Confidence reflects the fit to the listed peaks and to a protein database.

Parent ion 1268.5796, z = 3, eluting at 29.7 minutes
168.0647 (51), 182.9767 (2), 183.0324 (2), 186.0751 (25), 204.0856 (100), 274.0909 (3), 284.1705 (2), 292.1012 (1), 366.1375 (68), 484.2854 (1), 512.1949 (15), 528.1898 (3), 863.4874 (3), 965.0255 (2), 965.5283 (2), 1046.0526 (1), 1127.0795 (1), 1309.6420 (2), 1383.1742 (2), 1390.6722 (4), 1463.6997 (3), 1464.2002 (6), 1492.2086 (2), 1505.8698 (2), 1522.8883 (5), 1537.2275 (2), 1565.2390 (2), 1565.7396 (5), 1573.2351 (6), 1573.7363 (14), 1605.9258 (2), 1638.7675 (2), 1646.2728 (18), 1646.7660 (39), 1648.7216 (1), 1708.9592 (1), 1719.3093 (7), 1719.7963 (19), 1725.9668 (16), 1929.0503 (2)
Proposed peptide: unidentified

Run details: The digestion used trypsin. The spectra were recorded with HCD fragmentation.